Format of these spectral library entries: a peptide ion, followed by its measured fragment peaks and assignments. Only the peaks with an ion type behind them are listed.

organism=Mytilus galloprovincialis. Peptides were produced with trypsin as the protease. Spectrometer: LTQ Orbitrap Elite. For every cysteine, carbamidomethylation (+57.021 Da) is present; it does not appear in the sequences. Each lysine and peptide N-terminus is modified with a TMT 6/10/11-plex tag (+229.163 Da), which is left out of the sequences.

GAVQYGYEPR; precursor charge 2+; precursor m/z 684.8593
136.075 0.32 <imm. Y>; 175.119 0.25 <y1>; 230.170 1.00 <whole tag>; 255.145 0.18 <y2-NH3>; 272.172 0.46 <y2>; 358.229 0.15 <b2>; 457.297 0.19 <b3>; 585.357 0.36 <b4>; 805.440 0.25 <b6>; 912.420 0.19 <y7>
1097.544 0.14 <b8>
Confidence: 99%

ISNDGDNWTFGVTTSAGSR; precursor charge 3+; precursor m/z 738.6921
120.081 0.30 <imm. F>; 159.091 0.54 <imm. W>; 175.119 0.11 <y1>; 230.170 0.21 <whole tag>; 343.254 0.16 <b1>; 430.283 0.13 <b2>; 477.242 0.12 <y5>; 578.290 0.10 <y6>; 659.356 0.11 <b4>; 679.336 0.41 <y7>
778.400 0.18 <y8>; 831.403 0.86 <b6>; 835.421 0.56 <y9>; 945.444 1.00 <b7>; 982.491 0.62 <y10>; 1083.538 0.16 <y11>
Confidence: 99%

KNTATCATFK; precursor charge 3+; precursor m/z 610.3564
120.081 0.09 <imm. F>; 133.043 0.08 <imm. C(cam)>; 230.170 1.00 <whole tag>; 376.276 0.48 <y1>; 523.344 0.45 <y2>; 587.427 0.10 <b1>; 624.391 0.39 <y3>; 695.430 0.34 <y4>; 701.470 0.08 <b2>; 802.514 0.05 <b3>
845.566 0.06 <a4>; 855.459 0.24 <y5>; 873.554 0.10 <b4>; 956.507 0.33 <y6>; 1027.540 0.15 <y7>; 1205.667 0.11 <b7>; 1242.625 0.12 <y9>
Confidence: 99%

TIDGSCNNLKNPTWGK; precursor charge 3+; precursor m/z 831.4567
230.171 0.92 <whole tag>; 303.223 0.09 <a1>; 331.218 0.21 <b1>; 376.276 0.16 <y1>; 416.307 0.07 <a2>; 433.298 0.32 <y2>; 444.302 0.12 <b2>; 559.329 0.31 <b3>; 616.348 0.08 <b4>; 619.376 0.28 <y3>
675.389 0.05 <a5>; 703.378 0.07 <b5>; 720.423 0.11 <y4>; 817.478 1.00 <y5>; 863.413 0.08 <b6>; 931.523 0.29 <y6>; 977.455 0.17 <b7>; 1091.498 0.18 <b8>; 1204.591 0.33 <b9>; 1288.772 0.09 <y7>
Confidence: 99%

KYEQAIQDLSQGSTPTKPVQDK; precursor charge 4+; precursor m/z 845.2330
230.170 0.66 <whole tag>; 376.276 0.34 <y1>; 491.300 0.05 <y2>; 539.822 0.05 <b5++>; 556.365 0.11 <int. PTK>; 587.427 0.13 <b1>; 619.358 0.12 <y3>; 717.902 0.05 <b8++>; 815.480 1.00 <y5>; 872.993 0.05 <b11-H2O++>
879.535 0.12 <b3>; 996.031 0.04 <b14-NH3++>; 1007.596 0.29 <b4>; 1078.627 0.36 <b5>; 1191.708 0.29 <b6>; 1370.833 0.34 <y8>; 1434.795 0.12 <b8>; 1435.786 0.15 <b20-NH3++>; 1616.923 0.06 <b10-H2O>
Confidence: 99%

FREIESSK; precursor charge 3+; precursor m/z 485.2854
102.055 0.29 <imm. E>; 120.081 0.20 <imm. F>; 230.170 1.00 <whole tag>; 376.276 0.51 <y1>; 377.238 0.14 <b1>; 463.308 0.57 <y2>; 516.313 0.45 <b2-NH3>; 550.341 1.00 <y3>; 645.356 0.89 <b3-NH3>; 661.368 0.19 <y4-H2O>
679.383 0.54 <y4>; 758.444 0.26 <b4-NH3>; 792.465 0.20 <y5>; 887.483 0.25 <b5-NH3>; 904.505 0.05 <b5>; 921.509 0.15 <y6>; 974.513 0.09 <b6-NH3>
Confidence: 99%